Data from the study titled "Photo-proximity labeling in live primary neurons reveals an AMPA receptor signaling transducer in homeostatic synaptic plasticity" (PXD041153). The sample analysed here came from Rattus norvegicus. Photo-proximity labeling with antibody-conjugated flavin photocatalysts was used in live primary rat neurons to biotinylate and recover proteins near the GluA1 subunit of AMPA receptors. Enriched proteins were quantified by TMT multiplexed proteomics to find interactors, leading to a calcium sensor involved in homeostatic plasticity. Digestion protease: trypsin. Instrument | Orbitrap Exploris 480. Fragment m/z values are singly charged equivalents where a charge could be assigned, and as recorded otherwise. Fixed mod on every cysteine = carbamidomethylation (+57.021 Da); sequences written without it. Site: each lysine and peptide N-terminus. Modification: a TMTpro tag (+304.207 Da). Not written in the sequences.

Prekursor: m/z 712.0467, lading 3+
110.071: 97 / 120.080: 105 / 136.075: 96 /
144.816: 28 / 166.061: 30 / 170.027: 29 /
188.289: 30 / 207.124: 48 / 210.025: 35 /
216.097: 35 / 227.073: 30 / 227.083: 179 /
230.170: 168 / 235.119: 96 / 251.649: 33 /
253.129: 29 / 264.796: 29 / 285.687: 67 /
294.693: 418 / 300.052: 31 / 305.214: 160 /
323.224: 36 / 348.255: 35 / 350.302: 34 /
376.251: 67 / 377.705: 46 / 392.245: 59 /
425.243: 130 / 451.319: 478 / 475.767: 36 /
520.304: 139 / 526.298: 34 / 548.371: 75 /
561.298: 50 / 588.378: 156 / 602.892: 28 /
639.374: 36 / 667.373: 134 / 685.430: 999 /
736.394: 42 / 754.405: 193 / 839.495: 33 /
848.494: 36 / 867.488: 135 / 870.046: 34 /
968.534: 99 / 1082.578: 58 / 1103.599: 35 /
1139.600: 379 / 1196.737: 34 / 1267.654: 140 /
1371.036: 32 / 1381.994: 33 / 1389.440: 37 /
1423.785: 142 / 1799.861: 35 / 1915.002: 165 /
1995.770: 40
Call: SQFSLTNGM(ox)YPHK - firm, 99%
Intensity explained: 67%
Fragment annotation:
110.071: 97 imm H / 120.080: 105 imm F / 136.075: 96 imm Y /
144.816: 28 n/a / 166.061: 30 n/a / 170.027: 29 n/a /
188.289: 30 n/a / 207.124: 48 internal PH-CO / 210.025: 35 n/a /
216.097: 35 internal TN / 227.073: 30 n/a / 227.083: 179 n/a /
230.170: 168 n/a / 235.119: 96 internal PH / 251.649: 33 n/a /
253.129: 29 n/a / 264.796: 29 n/a / 285.687: 67 n/a /
294.693: 418 y2++ / 300.052: 31 n/a / 305.214: 160 cleaved tag /
323.224: 36 n/a / 348.255: 35 n/a / 350.302: 34 n/a /
376.251: 67 n/a / 377.705: 46 n/a / 392.245: 59 b1+ /
425.243: 130 n/a / 451.319: 478 y1+ / 475.767: 36 n/a /
520.304: 139 b2+ / 526.298: 34 n/a / 548.371: 75 n/a /
561.298: 50 n/a / 588.378: 156 y2+ / 602.892: 28 n/a /
639.374: 36 a3+ / 667.373: 134 b3+ / 685.430: 999 y3+ /
736.394: 42 b4-H2O+ / 754.405: 193 b4+ / 839.495: 33 a5+ /
848.494: 36 y4+ / 867.488: 135 b5+ / 870.046: 34 n/a /
968.534: 99 b6+ / 1082.578: 58 b7+ / 1103.599: 35 n/a /
1139.600: 379 b8+ / 1196.737: 34 n/a / 1267.654: 140 n/a /
1371.036: 32 n/a / 1381.994: 33 n/a / 1389.440: 37 n/a /
1423.785: 142 n/a / 1799.861: 35 n/a / 1915.002: 165 n/a /
1995.770: 40 n/a